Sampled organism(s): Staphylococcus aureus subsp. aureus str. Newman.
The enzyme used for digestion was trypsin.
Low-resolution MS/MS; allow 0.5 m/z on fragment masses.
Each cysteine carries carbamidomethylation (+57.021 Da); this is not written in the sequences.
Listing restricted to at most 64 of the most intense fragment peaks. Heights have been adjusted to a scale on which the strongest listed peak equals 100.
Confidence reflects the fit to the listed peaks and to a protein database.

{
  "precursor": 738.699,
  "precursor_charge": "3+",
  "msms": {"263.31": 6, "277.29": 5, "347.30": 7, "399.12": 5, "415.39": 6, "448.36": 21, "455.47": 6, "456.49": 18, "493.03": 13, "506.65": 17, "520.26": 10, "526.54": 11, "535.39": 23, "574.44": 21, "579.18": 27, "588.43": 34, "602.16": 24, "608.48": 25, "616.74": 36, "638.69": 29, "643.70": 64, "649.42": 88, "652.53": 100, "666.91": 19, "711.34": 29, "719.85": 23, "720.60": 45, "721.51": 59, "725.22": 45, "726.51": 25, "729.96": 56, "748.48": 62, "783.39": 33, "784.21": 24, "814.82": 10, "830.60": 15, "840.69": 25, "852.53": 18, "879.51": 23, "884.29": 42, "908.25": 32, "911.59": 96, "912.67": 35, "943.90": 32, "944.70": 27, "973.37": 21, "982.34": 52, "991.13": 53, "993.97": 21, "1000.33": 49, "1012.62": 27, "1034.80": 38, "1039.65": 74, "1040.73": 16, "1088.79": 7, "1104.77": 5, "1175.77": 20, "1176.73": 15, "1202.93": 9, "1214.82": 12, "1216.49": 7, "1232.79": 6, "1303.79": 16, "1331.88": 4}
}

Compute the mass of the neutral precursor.
In daltons, 2213.075, from (m/z − 1.00728) × 3.

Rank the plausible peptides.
{"SFNNHLADLYGAYVNSTISK": 0.99}

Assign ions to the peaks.
y3 at 347.30, y4 at 448.36, y8^2+ at 456.49, y10^2+ at 520.26, y5 at 535.39, b10^2+ at 588.43, y11^2+ at 602.16, b11^2+ at 616.74, y6 at 649.42, b12^2+ at 652.53, y7 at 748.48, b14^2+ at 783.39, b15^2+ at 840.69, b16^2+ at 884.29, y8 at 911.59, y8 13C at 912.67, b9 at 1012.62, b19^2+ at 1034.80, y10 at 1039.65, y10 13C at 1040.73, b10 at 1175.77, b10 13C at 1176.73, b11 at 1232.79, b12 at 1303.79

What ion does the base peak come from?
m/z 652.53 represents b12^2+, namely the first 12 residues (SFNNHLADLYGA), charge 2+.

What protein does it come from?
Uncharacterized protein (NWMN_1187, A0A0H3KCG1), residues 59 to 78.